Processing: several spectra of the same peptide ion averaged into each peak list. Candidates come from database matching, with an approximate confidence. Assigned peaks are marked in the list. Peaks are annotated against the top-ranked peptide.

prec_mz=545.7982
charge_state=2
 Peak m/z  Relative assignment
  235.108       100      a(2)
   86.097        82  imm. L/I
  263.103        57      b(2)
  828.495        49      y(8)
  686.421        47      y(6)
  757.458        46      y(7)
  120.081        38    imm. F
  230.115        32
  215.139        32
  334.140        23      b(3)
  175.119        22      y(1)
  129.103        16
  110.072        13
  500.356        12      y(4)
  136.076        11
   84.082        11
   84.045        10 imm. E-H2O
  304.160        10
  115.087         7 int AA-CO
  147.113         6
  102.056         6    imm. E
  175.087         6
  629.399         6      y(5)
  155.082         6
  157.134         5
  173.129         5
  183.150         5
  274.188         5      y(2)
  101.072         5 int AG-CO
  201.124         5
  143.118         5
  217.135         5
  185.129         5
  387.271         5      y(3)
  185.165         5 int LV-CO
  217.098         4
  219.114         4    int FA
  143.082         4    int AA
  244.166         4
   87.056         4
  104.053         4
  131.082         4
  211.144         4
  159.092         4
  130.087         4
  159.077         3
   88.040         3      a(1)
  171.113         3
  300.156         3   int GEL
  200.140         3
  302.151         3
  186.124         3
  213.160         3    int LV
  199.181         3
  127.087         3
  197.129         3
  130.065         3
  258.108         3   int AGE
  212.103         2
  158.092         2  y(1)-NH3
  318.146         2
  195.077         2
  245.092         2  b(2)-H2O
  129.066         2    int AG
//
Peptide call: DFAAGELLVR
Certainty: almost certain
Modifications: none
Intensity explained: 69%
Bond coverage: 8 of 9
From protein: Nus factor SuhB (suhB, P0ADG4)
Protein positions: 212-221
Organism: Escherichia coli

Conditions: This sample is of Escherichia coli origin. The data were collected using HCD fragmentation.